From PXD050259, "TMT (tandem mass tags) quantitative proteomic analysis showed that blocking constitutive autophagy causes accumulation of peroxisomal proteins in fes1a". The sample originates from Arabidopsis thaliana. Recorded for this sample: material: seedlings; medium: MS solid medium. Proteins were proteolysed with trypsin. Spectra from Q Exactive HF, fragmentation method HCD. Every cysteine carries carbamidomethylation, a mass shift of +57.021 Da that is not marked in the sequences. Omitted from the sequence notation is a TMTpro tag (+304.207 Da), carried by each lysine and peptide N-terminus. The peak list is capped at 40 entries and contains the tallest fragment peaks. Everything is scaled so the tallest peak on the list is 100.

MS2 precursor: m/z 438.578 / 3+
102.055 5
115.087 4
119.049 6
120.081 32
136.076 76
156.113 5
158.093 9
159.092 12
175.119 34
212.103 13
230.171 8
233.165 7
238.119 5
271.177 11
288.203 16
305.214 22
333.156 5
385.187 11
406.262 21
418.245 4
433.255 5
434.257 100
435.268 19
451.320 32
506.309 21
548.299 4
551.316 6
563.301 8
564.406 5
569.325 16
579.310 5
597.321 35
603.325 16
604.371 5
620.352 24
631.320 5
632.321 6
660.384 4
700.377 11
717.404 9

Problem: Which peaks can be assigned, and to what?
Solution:
m/z 434.26: b1+
m/z 136.08: Imm-Y
m/z 597.32: b2+
m/z 175.12: y1+
m/z 120.08: Imm-F
m/z 620.35: y5+
m/z 305.21: intact tag
m/z 506.31: y4+
m/z 406.26: a1+
m/z 435.27: y3+
m/z 288.20: y2+
m/z 569.33: a2+
m/z 603.33: y5-NH3+
m/z 212.10: internal-PN
m/z 271.18: y2-NH3+
m/z 700.38: y6-NH3+
m/z 717.40: y6+
m/z 158.09: y1-NH3+
m/z 579.31: b2-H2O+
m/z 102.06: Imm-E
m/z 333.16: internal-NAF
m/z 418.25: y3-NH3+

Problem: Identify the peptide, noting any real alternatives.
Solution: EYPNAFIR (prob. 99%)

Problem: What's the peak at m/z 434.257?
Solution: m/z 434.257 = b1+; the first residue (E), charge 1+.